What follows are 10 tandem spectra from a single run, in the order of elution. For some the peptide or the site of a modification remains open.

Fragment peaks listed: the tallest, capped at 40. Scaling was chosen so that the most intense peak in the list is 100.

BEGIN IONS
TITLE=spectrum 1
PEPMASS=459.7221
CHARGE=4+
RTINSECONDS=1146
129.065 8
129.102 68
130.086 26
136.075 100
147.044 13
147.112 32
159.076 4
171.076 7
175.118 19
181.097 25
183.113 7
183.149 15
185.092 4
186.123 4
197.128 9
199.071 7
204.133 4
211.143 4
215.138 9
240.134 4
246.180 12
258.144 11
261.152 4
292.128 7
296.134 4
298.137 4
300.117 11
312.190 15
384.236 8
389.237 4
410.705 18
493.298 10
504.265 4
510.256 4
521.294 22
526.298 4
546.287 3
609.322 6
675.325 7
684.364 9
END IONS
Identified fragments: nothing assigned
Candidate sequences: unknown

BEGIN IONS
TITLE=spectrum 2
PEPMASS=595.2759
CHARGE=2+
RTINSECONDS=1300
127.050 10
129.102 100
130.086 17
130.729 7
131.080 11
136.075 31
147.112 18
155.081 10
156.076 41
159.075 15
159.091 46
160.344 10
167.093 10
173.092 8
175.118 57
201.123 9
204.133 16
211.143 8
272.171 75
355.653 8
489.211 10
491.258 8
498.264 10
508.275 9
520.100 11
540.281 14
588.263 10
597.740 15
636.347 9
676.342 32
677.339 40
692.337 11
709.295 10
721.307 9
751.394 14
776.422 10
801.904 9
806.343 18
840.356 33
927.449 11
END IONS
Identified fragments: nothing assigned
Candidate sequences: not identified

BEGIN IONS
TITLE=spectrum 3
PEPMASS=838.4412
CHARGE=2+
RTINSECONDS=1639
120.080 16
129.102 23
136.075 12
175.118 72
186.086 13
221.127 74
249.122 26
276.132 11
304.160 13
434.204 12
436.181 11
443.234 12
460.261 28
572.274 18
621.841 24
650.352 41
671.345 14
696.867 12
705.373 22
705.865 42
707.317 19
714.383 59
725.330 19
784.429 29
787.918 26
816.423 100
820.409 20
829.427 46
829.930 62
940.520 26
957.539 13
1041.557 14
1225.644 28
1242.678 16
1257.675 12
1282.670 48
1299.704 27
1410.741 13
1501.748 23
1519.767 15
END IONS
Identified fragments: 175.12 -> y1+ +R, 304.16 -> y2+ +E, 460.26 -> y3+ +R, 1501.75 -> b13+, 443.23 -> y3-NH3+, 671.35 -> y5-NH3+, 784.43 -> y6-NH3+, 829.43 -> precursor-H2O++, 829.93 -> precursor-NH3++, 120.08 -> immonium F
Candidate sequences:
* DGLAFEKNLIDRER, probability 60%

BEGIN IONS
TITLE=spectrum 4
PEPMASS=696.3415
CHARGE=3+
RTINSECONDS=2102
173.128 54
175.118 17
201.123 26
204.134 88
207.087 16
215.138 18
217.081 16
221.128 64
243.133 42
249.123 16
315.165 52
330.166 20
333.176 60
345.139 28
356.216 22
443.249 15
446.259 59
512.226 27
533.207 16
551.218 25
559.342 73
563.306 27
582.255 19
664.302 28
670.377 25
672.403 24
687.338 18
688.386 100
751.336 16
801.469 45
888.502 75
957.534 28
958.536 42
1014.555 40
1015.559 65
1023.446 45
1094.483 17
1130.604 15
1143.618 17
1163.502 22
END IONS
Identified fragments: nothing assigned
Candidate sequences: not identified

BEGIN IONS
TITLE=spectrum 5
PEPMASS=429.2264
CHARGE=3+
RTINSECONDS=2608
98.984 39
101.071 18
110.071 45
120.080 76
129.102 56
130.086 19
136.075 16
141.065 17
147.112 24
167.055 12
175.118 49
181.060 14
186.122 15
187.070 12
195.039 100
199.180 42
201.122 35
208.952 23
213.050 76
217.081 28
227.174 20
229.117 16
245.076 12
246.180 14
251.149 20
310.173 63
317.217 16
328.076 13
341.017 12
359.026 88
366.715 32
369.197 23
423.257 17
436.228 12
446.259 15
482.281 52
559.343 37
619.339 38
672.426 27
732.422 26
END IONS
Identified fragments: nothing assigned
Candidate sequences: unassigned

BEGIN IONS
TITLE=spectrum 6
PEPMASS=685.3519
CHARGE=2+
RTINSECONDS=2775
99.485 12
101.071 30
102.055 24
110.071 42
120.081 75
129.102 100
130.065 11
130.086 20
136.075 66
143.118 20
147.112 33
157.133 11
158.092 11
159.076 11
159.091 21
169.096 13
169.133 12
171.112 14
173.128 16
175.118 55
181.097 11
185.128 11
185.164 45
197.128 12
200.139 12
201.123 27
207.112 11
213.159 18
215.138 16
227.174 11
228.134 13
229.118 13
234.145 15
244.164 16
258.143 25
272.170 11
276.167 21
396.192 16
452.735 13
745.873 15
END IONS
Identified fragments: 147.11 -> y1+ +K, 234.15 -> y2+ +S, 213.16 -> b2+ +LV, 129.10 -> y1-H2O+, 130.09 -> y1-NH3+, 185.16 -> a2+, 120.08 -> immonium F
Candidate sequences:
* LVNM[+15.9949]DTFSLVSK, probability 35%

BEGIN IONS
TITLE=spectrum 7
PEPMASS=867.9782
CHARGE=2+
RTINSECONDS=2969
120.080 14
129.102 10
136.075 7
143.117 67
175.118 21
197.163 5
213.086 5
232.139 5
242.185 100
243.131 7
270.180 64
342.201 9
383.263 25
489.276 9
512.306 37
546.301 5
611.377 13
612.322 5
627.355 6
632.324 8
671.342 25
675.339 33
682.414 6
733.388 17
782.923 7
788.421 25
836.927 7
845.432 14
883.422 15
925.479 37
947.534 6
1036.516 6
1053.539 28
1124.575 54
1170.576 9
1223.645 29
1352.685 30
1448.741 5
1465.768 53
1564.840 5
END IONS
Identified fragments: nothing assigned
Candidate sequences: no confident match

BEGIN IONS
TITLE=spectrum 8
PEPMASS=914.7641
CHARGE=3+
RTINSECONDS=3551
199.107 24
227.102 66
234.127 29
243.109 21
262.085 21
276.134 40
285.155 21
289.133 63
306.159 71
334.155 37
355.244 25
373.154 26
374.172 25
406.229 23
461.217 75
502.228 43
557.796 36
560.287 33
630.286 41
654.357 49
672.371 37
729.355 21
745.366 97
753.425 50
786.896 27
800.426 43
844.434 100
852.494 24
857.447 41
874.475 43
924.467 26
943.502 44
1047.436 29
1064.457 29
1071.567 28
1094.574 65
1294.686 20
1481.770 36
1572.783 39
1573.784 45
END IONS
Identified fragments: nothing assigned
Candidate sequences: no confident match
Seems to contain ions of: RVVSTEQGKEFADSLGIEFLETSAK/3 at m/z 914.47, with 355.24 -> b3+, 406.23 -> y4+, 672.37 -> b6+, 800.43 -> b7+, 857.45 -> b8+, 924.47 -> y8+, 1094.57 -> y10+, 1294.69 -> y12+

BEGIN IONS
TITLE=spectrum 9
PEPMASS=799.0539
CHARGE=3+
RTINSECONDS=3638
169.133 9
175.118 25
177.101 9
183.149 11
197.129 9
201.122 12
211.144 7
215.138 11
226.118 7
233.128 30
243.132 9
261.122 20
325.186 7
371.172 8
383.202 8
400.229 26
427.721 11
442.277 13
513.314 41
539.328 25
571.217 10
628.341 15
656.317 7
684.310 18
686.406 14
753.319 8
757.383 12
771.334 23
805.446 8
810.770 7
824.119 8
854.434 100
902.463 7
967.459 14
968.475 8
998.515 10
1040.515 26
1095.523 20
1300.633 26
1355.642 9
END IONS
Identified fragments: nothing assigned
Candidate sequences: no confident match

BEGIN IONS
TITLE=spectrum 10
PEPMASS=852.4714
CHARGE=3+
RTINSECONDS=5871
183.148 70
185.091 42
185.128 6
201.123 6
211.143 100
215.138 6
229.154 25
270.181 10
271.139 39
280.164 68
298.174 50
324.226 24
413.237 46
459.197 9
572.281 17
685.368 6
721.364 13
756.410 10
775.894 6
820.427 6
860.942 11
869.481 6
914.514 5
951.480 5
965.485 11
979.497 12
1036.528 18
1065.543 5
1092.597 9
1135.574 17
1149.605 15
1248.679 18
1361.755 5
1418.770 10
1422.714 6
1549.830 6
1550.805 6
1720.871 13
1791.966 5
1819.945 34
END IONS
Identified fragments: nothing assigned
Candidate sequences: no confident match

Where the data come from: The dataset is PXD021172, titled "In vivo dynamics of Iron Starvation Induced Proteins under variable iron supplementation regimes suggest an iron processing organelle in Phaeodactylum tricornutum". The biological source of the sample is Phaeodactylum tricornutum. Cells grown in Mf medium, then 3 days iron-deficient ± 1 µM Ga(III)-DFCH; sonication with digitonin, acetone precipitation, trypsin digestion, ZipTip desalting; nanoLC C18 50 cm, 2 h gradient, Q Exactive Plus, HCD Top20 DDA. Sample conditions: material: cells. The sample was digested using trypsin. Which instrument? Q Exactive Plus.